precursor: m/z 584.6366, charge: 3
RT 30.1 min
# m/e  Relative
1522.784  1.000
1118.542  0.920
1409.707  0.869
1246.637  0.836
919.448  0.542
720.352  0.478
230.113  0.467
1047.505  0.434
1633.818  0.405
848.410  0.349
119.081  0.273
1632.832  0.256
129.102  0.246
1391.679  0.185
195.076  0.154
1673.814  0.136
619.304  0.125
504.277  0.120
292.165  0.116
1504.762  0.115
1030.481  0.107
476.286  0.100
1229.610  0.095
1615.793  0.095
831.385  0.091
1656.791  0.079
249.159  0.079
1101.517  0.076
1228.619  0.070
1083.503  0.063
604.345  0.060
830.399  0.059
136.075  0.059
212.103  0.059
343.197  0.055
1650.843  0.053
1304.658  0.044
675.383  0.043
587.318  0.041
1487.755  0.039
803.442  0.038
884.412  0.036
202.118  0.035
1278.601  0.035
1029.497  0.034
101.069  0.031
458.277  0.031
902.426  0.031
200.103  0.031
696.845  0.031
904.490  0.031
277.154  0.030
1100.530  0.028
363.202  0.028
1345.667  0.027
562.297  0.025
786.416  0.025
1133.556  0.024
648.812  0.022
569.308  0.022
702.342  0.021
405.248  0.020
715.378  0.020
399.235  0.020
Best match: TQIYKAQAQTDRESL
How sure: 99%
Close rivals: none found
PTMs: none; Calculated monoisotopic mass: 1750.8850 Da; Error: +1.7 ppm; Intensity explained: 84%; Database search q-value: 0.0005; Measured neutral mass: 1750.888 Da; Residues whose order the peaks leave open: R12-L15
Peak identities:
1522.784  y(13)
1118.542  y(10)
1409.707  y(12)
1246.637  y(11)
919.448  y(8)
720.352  y(6)
230.113  b(2)
1047.505  y(9)
1633.818  y(14)-NH3
848.410  y(7)
1632.832  y(14)-H2O
1391.679  y(12)-H2O
619.304  y(5)
504.277  y(4)
292.165  internal YK
1504.762  y(13)-H2O
1030.481  y(9)-NH3
476.286  internal IYKA
1229.610  y(11)-NH3
831.385  y(7)-NH3
249.159  internal IY-CO
1101.517  y(10)-NH3
1228.619  y(11)-H2O
830.399  y(7)-H2O
136.075  Imm-Y
212.103  b(2)-H2O
343.197  b(3)
1650.843  y(14)
202.118  a(2)
1029.497  y(9)-H2O
101.069  Imm-Q
902.426  y(8)-NH3
200.103  internal AQ
696.845  y(12)-NH3++
904.490  b(8)
277.154  internal IY
1100.530  y(10)-H2O
363.202  internal YKA
702.342  y(6)-H2O
405.248  internal IYK
399.235  internal KAQA

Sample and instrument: organism=Homo sapiens. Peptides presented by HLA-DQ8 were immunopurified from one EBV-transformed B lymphoblastoid cell line to identify linear, spliced and modified peptides. The design is a single sample split into HPLC fractions, with no comparison between conditions. Recorded for this sample: material: B lymphoblastoid cells (EBV-transformed), HLA-DQ8 immunopurified peptides; extract: anti-HLA-DQ immunoaffinity, acid elution. Keep in mind that nobody digested this sample with a protease before measuring it. Note that the instrument was Orbitrap Fusion.